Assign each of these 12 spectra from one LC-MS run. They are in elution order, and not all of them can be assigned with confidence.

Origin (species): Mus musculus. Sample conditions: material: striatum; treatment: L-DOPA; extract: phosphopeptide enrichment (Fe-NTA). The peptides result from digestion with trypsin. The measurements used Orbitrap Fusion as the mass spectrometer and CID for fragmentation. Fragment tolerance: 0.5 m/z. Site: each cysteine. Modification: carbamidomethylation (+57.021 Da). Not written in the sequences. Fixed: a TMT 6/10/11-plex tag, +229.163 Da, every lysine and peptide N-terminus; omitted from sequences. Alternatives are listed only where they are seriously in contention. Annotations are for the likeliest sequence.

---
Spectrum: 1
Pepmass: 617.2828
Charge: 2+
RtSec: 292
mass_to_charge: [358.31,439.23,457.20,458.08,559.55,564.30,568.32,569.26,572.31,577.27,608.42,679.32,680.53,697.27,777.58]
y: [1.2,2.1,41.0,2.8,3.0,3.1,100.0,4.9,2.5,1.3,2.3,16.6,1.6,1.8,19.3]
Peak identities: 457.20 is y_5; 572.31 is y_6 +D; 358.31 is b_1 +Q; 777.58 is b_4 +HS[Phospho]D; 564.30 is b_3-H3PO4; 679.32 is b_4-H3PO4; 568.32 is precursor-H3PO4^2+; 608.42 is precursor-H2O^2+; 458.08 is y_5 M+1
Shortlist:
1. QHS[Phospho]DPGGAR, 0.90
Monoisotopic mass: 1232.5502 Da | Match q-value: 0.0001

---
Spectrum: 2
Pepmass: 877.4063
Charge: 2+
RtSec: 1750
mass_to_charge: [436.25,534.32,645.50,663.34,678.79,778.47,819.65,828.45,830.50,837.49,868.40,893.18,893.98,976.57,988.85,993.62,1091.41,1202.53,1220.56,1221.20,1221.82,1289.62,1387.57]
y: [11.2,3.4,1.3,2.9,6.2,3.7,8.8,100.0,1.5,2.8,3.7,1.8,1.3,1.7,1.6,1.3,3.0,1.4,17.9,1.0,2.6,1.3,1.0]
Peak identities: 663.34 is y_4; 778.47 is y_5 +D; 1091.41 is b_7; 1289.62 is y_10-H3PO4; 436.25 is b_2-H3PO4; 993.62 is b_7-H3PO4; 1220.56 is y_9 or b_8; 828.45 is precursor-H3PO4^2+; 868.40 is precursor-H2O^2+
Shortlist:
1. HS[Phospho]PTEDDESAK, 0.98
Monoisotopic mass: 1752.7973 Da

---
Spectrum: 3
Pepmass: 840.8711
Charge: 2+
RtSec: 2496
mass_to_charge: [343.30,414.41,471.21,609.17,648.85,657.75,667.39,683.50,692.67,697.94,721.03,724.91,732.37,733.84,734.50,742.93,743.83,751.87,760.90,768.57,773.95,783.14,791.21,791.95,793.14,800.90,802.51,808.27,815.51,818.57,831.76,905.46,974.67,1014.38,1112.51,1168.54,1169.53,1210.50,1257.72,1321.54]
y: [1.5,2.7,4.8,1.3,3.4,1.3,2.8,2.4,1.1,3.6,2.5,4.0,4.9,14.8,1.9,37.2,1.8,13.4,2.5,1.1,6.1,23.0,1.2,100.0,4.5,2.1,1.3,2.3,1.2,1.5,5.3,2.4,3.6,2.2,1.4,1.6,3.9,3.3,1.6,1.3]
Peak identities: 609.17 is y_5; 1014.38 is y_8 +THS[Phospho]; 1210.50 is y_10 +PV; 471.21 is b_2 +IQ; 667.39 is b_4 +PV; 905.46 is b_6 +TH; 697.94 is b_10^2+; 974.67 is b_7-H3PO4; 648.85 is b_10-H3PO4^2+; 732.37 is b_11-H3PO4^2+; 791.95 is precursor-H3PO4^2+; 831.76 is precursor-H2O^2+
Shortlist:
1. IQPVTHS[Phospho]GQHS[Phospho]T, 0.95
Monoisotopic mass: 1679.7273 Da | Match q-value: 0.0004

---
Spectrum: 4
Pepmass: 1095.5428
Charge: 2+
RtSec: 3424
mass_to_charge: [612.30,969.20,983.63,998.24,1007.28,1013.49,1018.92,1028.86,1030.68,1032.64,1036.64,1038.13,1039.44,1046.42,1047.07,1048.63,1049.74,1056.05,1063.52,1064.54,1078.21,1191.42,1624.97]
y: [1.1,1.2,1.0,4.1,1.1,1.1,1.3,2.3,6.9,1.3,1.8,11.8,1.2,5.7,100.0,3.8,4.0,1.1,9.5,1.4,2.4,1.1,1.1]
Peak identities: 1048.63 is y_5; 1030.68 is y_5-H2O
Shortlist:
1. VES[Phospho]EESGDEEGKK, 0.30
2. VESEES[Phospho]GDEEGKK, 0.30
3. something unlisted, 0.40
Localization is not certain.

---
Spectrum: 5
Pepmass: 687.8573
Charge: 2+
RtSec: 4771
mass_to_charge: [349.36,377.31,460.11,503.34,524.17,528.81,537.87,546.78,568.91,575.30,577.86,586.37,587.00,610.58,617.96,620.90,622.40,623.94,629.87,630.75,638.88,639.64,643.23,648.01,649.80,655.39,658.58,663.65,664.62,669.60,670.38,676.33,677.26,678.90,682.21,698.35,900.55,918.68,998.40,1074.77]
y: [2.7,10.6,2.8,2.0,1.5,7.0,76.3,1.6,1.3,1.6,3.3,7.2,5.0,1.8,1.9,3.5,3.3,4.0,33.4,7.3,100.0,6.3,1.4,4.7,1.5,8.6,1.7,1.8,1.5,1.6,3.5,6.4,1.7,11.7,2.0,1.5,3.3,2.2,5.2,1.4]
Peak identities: 998.40 is y_7; 377.31 is b_1 +F; 918.68 is b_4 +PSK; 1074.77 is b_6-H3PO4; 537.87 is b_6-H3PO4^2+; 586.37 is b_7-H3PO4^2+; 349.36 is a_1; 638.88 is precursor-H3PO4^2+; 678.90 is precursor-H2O^2+
Shortlist:
1. FPSKSS[Phospho]PS, 0.90
Monoisotopic mass: 1373.6998 Da

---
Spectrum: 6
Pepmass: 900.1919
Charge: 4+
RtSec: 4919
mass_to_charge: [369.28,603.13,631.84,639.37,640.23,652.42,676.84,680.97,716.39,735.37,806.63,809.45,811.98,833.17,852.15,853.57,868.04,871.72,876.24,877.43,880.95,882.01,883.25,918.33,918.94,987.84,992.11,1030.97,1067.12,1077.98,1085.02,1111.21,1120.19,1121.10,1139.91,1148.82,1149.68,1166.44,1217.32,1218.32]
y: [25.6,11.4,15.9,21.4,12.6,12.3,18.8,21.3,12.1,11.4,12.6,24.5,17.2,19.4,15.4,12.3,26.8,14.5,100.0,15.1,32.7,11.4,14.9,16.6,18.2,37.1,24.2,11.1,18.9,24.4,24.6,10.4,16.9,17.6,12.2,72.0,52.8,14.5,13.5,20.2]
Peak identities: 369.28 is y_3 +GHR; 918.94 is y_16^2+; 992.11 is y_17^2+ +F; 1085.02 is y_20^2+ +GGA; 1120.19 is y_21^2+ +A; 1148.82 is y_22^2+ +G; 1217.32 is y_23^2+ +H; 811.98 is y_23^3+; 639.37 is b_3 +S[Phospho]LE; 1111.21 is y_21-H2O^2+; 603.13 is b_9-H3PO4^2+; 833.17 is b_15-H3PO4^2+
Shortlist:
1. S[Phospho]LEPSENVHGAGGAFPASQTPSKPASADGHR, 0.70
2. SLEPS[Phospho]ENVHGAGGAFPASQTPSKPASADGHR, 0.15
Localization is not certain.

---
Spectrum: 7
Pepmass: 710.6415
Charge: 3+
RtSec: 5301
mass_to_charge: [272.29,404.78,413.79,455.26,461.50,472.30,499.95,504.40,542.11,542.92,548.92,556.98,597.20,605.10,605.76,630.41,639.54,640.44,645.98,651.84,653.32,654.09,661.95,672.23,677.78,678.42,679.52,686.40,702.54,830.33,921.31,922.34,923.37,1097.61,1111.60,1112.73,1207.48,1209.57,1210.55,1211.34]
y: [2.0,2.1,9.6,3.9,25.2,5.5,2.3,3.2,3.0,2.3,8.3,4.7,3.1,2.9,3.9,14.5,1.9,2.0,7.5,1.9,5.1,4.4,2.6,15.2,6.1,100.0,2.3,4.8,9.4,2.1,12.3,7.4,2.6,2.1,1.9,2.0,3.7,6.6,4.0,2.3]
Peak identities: 921.31 is y_7; 661.95 is y_11^2+; 542.11 is b_3 +GRV; 404.78 is b_5^2+ +VS[Phospho]; 1209.57 is b_9; 830.33 is b_13^2+; 1111.60 is b_9-H3PO4; 461.50 is y_7^2+ or b_6^2+; 678.42 is precursor-H3PO4^3+; 1210.55 is b_9 M+1
Shortlist:
1. GRVVS[Phospho]NDDGSISYES[Phospho]R, 0.35
2. GRVVS[Phospho]NDDGS[Phospho]ISYESR, 0.15
3. GRVVSNDDGS[Phospho]ISYES[Phospho]R, 0.10
4. GRVVS[Phospho]NDDGSIS[Phospho]YESR, 0.10
5. something unlisted, 0.30
Localization is not certain.

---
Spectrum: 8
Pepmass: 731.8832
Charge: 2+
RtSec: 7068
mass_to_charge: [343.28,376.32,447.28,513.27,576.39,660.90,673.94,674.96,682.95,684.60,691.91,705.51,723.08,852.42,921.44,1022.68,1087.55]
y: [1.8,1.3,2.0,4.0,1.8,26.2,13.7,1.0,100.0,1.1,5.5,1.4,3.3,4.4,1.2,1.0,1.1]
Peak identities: 376.32 is y_1 +K; 447.28 is y_2 +A; 576.39 is y_3 +E; 852.42 is y_5 +FE; 343.28 is b_1 +I; 1087.55 is b_7; 921.44 is y_6-H3PO4; 1022.68 is y_7-H3PO4; 513.27 is b_3-H3PO4; 682.95 is precursor-H3PO4^2+; 723.08 is precursor-H2O^2+
Shortlist:
1. ITS[Phospho]FEEAK, 0.80
2. IT[Phospho]SFEEAK, 0.15
Localization is not certain.

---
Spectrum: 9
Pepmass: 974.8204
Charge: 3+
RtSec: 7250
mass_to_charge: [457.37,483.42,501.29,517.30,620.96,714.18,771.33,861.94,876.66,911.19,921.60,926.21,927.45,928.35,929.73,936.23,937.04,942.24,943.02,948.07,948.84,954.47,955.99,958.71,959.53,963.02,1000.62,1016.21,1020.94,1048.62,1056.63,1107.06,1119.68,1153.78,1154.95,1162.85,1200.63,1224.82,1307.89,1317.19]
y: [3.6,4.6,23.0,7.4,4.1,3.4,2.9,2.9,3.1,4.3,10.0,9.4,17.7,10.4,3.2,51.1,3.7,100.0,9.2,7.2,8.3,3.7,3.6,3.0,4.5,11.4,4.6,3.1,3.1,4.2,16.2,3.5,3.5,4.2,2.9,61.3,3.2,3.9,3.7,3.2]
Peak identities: 517.30 is y_5; 1048.62 is y_8 +SSK; 1119.68 is y_9 +A; 1307.89 is y_11 +TS; 861.94 is y_15^2+; 926.21 is y_16^2+ +E; 1056.63 is y_18^2+ +LF; 1162.85 is y_20^2+ +PD; 1200.63 is b_8; 501.29 is b_3-H3PO4; 942.24 is precursor-H3PO4^3+
Shortlist:
1. TTS[Phospho]PDLFESQSLTSASSKPSSAR, 0.75
2. T[Phospho]TSPDLFESQSLTSASSKPSSAR, 0.10
3. TT[Phospho]SPDLFESQSLTSASSKPSSAR, 0.05
Localization is not certain.

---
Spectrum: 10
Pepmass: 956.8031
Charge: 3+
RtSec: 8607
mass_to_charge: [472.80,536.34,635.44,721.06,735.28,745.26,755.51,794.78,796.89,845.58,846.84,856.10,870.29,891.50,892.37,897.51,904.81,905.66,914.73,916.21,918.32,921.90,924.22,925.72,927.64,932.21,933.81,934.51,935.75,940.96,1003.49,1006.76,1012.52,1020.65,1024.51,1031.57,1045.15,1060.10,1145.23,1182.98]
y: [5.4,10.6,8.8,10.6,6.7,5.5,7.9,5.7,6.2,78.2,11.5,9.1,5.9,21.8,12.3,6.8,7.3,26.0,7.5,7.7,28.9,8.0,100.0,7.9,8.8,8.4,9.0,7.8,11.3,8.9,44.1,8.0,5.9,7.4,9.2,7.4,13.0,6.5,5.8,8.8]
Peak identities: 536.34 is y_2 +CK; 635.44 is y_3 +V; 845.58 is y_5 +PL; 1031.57 is y_7 +SV; 1020.65 is y_15^2+; 721.06 is b_8^2+; 755.51 is b_9-H3PO4^2+; 1003.49 is b_13-H2O^2+; 927.64 is b_4-NH3 or y_6-NH3; 924.22 is precursor-H3PO4^3+
Shortlist:
1. LKEDS[Phospho]EAES[Phospho]TESVPLVCK, 0.60
2. LKEDS[Phospho]EAEST[Phospho]ESVPLVCK, 0.15
3. something unlisted, 0.25
Localization is not certain.

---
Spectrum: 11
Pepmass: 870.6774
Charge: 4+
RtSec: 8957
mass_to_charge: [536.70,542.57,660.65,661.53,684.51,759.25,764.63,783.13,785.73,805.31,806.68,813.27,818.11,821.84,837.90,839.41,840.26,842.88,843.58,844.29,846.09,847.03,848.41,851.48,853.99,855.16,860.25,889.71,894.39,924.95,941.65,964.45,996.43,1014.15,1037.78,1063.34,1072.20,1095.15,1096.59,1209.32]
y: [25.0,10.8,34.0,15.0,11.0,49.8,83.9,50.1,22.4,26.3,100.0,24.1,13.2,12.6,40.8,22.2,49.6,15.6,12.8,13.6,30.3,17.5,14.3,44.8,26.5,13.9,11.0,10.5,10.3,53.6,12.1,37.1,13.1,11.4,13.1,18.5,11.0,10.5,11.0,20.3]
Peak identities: 764.63 is y_6; 964.45 is y_8 +AE; 805.31 is b_13^2+; 924.95 is b_16^2+ +APA; 1209.32 is b_22^2+; 846.09 is precursor-H3PO4^4+
Shortlist:
1. LGAEEERPGTPELAPAPMQAAAVAEPMPS[Phospho]PR, 0.90
Monoisotopic mass: 3478.6829 Da | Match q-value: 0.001

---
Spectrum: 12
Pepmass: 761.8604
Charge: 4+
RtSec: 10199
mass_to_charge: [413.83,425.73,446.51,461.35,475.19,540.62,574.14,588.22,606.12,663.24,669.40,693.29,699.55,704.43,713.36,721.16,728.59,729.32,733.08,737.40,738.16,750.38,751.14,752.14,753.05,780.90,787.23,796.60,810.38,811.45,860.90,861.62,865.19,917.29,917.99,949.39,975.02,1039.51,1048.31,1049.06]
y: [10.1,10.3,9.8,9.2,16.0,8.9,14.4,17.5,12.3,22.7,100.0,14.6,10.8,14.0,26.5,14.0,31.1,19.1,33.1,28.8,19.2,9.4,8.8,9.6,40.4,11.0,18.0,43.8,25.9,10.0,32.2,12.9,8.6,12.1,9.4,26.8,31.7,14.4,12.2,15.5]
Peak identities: 588.22 is y_6; 413.83 is y_8^2+ +GT[Phospho]; 669.40 is y_11^2+ +PKG; 810.38 is y_13^2+ +TT[Phospho]; 860.90 is y_14^2+ +T; 917.29 is y_15^2+ +L; 975.02 is y_16^2+ +D; 1048.31 is y_17^2+ +F; 753.05 is b_5; 949.39 is b_7 +PV; 752.14 is y_7-NH3; 865.19 is y_9-H2O; 737.40 is precursor-H3PO4^4+
Shortlist:
1. GMYDGPVFDLTTT[Phospho]PKGGT[Phospho]PAGSTR, 0.60
2. GMYDGPVFDLTT[Phospho]TPKGGT[Phospho]PAGSTR, 0.10
3. something unlisted, 0.30
Localization is not certain.